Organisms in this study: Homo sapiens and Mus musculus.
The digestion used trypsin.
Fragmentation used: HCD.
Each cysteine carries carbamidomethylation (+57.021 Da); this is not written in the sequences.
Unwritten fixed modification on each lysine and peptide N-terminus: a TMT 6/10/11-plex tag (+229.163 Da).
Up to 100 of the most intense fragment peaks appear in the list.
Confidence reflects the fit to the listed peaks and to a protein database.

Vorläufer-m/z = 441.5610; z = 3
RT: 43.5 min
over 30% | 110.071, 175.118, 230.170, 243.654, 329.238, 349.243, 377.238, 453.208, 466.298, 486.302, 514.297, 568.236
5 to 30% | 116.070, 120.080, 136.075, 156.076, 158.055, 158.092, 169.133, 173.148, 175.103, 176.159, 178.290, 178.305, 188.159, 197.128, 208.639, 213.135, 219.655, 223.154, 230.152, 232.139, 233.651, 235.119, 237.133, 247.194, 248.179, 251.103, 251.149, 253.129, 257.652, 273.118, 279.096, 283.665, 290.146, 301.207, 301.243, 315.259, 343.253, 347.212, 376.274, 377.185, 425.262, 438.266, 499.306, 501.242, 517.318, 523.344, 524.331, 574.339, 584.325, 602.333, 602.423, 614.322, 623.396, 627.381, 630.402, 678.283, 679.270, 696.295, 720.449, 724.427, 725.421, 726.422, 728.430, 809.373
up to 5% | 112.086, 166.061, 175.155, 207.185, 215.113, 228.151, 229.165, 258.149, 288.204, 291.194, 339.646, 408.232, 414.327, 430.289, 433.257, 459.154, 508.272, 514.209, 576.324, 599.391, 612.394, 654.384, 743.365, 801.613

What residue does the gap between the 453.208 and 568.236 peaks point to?
Observed 115.028, residue mass 115.027, matched to aspartate (D).

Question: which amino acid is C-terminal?
Arginine, symbol R.

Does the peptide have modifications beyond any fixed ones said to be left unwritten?
No modifications to list.

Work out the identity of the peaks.
y1 +R 175.118; y2 +D 290.146; y3 +Y 453.208; y4 +D 568.236; y5 +Q 696.295; y6 +L 809.373; b1 +F 377.238; b2 +H 514.297; b2++ 257.652; b3 +L 627.381; y1-NH3 158.092; y2-NH3 273.118; y5-H2O 678.283; y5-NH3 679.270; y5-H2O++ 339.646; a1 349.243; a2 486.302; a3 599.391; int HL-CO 223.154; int DY-CO 251.103; int HL 251.149; int DY 279.096; imm. H 110.071; imm. R-NH3 112.086; imm. F 120.080; imm. Y 136.075; cleaved tag 230.170

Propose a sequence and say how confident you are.
FHLQDYDR, high, 99%

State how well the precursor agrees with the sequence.
Against the calculated m/z of 441.5612, the error is -0.5 ppm.

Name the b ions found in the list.
b1, b2 and b3.

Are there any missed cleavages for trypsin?
Count: 0.

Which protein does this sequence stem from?
Tetratricopeptide repeat protein 9C (Ttc9c, Q810A3, Mus musculus), residues 119 to 126.